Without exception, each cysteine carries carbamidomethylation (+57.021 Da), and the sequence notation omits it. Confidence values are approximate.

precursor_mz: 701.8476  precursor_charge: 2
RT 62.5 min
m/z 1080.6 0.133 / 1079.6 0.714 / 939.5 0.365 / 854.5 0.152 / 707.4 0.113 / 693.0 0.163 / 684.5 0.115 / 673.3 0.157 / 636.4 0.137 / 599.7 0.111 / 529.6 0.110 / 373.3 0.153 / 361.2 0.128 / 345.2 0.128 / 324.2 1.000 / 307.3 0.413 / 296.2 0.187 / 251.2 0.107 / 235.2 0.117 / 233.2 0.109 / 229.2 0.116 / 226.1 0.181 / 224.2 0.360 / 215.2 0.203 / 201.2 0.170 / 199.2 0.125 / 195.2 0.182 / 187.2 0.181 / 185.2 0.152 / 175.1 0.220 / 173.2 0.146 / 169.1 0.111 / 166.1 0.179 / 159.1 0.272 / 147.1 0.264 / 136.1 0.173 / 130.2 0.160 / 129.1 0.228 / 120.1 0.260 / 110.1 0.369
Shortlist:
1. WHPQFAGGDFIK: fairly confident
Error: -1.7 ppm | Intensity explained: 43% | Bonds covered: 5 of 11 | Order not shown by the fragments: W1-H2, P3-Q4, G7-I11
Annotated peaks: 324.2 = b(2) | 1079.6 = y(10) | 110.1 = H immonium | 147.1 = y(1) | 120.1 = F immonium | 129.1 = y(1)-H2O | 296.2 = a(2) | 693.0 = precursor-H2O(2+) | 854.5 = y(8) | 636.4 = y(6) | 1080.6 = y(10) isotope | 707.4 = y(7)

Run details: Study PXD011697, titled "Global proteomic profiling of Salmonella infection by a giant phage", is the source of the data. Material from Salmonella phage SPN3US was analysed. Sample conditions: material: cells; medium: M9CA medium with glucose. Digest: trypsin. The measurements were made on Orbitrap Fusion Lumos. Fragment m/z values are accurate only to about 0.5.